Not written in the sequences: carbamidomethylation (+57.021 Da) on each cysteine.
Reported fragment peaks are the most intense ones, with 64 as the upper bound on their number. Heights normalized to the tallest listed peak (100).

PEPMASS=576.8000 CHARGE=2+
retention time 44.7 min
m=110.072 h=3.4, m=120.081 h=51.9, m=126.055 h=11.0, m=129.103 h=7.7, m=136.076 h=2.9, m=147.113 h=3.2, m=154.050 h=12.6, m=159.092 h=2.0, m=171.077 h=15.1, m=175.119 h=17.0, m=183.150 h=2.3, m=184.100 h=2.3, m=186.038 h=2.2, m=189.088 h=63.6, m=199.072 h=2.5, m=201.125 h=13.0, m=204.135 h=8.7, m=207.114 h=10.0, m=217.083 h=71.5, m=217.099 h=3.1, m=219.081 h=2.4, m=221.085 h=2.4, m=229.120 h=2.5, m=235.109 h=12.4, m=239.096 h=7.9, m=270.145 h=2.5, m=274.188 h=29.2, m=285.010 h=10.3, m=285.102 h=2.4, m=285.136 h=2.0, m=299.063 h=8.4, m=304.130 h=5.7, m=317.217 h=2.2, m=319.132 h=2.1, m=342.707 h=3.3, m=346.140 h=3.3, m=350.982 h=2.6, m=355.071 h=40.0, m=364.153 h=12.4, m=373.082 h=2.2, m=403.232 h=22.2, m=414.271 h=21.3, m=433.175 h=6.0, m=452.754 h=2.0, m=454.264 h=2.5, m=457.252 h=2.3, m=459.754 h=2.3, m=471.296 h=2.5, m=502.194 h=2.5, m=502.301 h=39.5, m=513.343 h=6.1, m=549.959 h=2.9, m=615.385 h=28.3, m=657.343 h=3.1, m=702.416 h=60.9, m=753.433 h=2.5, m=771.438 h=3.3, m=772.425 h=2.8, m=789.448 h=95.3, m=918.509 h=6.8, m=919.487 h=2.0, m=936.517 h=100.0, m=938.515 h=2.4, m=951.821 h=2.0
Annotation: 120.08 imm F, 175.12 y1, 189.09 a2, 199.07 b2-H2O, 201.13 internal-SL, 207.11 internal-FS-CO, 217.08 b2, 217.10 internal-FS-H2O, 229.12 internal-VE, 235.11 internal-FS, 274.19 y2, 342.71 y6-H2O++, 346.14 b3-H2O, 364.15 b3, 403.23 y3, 433.18 b4-H2O, 459.75 y8-H2O++, 502.30 y4, 615.39 y5, 702.42 y6, 771.44 y7-H2O, 772.43 y7-NH3, 789.45 y7, 918.51 y8-H2O, 919.49 y8-NH3, 936.52 y8
Candidate: SEFSSLVEVR (99%)
Modified residues: none
Calculated mass: 1151.5823 Da
Explained intensity: 75%
Protein: Ephrin type-A receptor 7 (EPHA7, Q15375)
Location: 222-231
Species: Homo sapiens
Observed mass: 1151.585 Da
Stretches of unproven order: S1-E2

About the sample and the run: The sample comes from Homo sapiens. Fragmentation used: HCD.